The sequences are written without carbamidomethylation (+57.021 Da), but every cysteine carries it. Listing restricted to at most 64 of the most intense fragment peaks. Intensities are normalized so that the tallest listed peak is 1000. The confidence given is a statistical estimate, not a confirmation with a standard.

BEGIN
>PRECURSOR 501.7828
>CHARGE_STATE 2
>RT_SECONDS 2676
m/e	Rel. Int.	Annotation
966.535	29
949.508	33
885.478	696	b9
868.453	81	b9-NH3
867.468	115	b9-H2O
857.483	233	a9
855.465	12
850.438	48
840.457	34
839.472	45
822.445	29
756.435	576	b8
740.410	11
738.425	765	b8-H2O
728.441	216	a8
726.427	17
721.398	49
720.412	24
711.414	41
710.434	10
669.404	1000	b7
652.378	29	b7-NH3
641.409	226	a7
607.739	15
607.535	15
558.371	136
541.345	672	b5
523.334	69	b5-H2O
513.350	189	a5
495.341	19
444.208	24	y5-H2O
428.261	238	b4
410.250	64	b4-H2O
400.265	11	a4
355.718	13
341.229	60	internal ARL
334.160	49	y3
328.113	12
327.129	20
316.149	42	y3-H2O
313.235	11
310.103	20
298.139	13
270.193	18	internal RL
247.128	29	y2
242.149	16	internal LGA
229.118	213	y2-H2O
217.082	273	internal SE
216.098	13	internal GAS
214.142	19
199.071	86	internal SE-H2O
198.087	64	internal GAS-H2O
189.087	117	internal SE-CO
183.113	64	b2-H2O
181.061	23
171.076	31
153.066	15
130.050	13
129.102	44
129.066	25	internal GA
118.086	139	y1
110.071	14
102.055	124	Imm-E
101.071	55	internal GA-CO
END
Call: VTARLGASEV
Match probability: 95%
Other candidates: none
Modifications: none
Mass error: +0.5 ppm
Matched intensity: 89%
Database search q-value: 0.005
Source protein: Transcriptional regulator (A5760_17695, A0A1A0VD97)
Position in protein: 178-187
Residues whose order the peaks leave open: V1-R4, G6-A7

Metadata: Experimental condition: organism: Homo sapiens infected with Mycobacterium bovis BCG; strain: THP-1; material: macrophage-like cells (PMA-differentiated); treatment: infection with BCG-GFP; extract: HLA class I-bound peptides (W6/32 immunoprecipitation); fraction: pooled even HPLC fractions. Prep note: protease digestion skipped. Data were collected on Orbitrap Fusion Lumos.